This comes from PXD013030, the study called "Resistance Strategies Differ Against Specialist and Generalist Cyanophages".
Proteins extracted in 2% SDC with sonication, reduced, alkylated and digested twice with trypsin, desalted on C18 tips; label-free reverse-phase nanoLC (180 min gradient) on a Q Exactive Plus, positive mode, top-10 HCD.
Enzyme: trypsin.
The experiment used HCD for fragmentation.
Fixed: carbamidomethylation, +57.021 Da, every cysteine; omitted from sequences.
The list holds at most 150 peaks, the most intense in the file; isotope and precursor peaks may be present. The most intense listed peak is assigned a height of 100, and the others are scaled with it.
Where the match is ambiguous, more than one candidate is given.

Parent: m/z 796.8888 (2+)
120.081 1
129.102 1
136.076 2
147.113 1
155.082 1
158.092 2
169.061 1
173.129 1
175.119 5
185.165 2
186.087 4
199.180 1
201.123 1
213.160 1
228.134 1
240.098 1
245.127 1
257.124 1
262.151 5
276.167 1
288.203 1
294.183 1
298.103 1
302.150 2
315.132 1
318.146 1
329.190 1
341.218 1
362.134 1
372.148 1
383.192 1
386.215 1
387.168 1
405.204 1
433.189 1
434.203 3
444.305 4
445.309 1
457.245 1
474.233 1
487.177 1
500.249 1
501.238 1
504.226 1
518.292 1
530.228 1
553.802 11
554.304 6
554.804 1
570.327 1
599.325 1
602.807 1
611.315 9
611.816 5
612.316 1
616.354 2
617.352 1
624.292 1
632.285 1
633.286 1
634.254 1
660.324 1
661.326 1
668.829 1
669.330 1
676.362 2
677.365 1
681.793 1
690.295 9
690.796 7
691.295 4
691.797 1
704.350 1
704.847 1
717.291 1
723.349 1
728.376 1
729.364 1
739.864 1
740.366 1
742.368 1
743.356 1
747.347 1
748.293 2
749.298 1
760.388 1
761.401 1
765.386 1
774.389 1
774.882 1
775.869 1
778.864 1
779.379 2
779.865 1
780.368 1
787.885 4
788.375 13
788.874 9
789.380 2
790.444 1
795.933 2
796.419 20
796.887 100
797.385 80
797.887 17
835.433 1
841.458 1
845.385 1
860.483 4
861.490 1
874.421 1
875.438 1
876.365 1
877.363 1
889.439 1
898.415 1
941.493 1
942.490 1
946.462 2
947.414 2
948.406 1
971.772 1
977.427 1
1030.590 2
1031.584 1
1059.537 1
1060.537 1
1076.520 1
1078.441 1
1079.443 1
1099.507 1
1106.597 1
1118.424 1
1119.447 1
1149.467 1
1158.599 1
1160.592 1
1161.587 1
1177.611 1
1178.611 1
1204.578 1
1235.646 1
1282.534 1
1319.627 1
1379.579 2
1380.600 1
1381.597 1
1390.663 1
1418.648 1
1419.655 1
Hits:
1. NAADDFTLEGDLRR - 0.99
Formula: C66H105N21O25; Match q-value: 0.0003; Measured neutral mass: 1591.763 Da; Order not fixed by the main ion series: T7-E9, G10-D11, L12-R13
Fragment assignments: 120.081 [immonium F], 158.092 [a2], 169.061 [b2-NH3], 175.119 [y1], 186.087 [b2], 240.098 [b3-NH3], 257.124 [b3], 372.148 [b4], 444.305 [y3], 445.309 [y3 M+1], 487.177 [b5], 553.802 [y9++], 554.304 [y9++ M+1], 554.804 [y9++ M+2], 599.325 [y5-NH3], 602.807 [y10-NH3++], 611.315 [y10++], 611.816 [y10++ M+1], 612.316 [y10++ M+2], 616.354 [y5], 617.352 [y5 M+1], 634.254 [b6], 660.324 [y11-NH3++], 668.829 [y11++], 669.330 [y11++ M+1], 704.350 [y12++], 704.847 [y12++ M+1], 717.291 [b7-H2O], 728.376 [y6-NH3], 739.864 [y13++], 740.366 [y13++ M+1], 787.885 [p-H2O++], 788.375 [p-NH3++], 788.874 [p-NH3++ M+1], 789.380 [p-NH3++ M+2], 796.887 [p++], 797.385 [p++ M+1], 797.887 [p++ M+2], 841.458 [y7-NH3], 942.490 [y8-NH3], 977.427 [b9], 1106.597 [y9], 1149.467 [b11], 1319.627 [y11-NH3], 1390.663 [y12-NH3], 1418.648 [b13], 1419.655 [b13 M+1]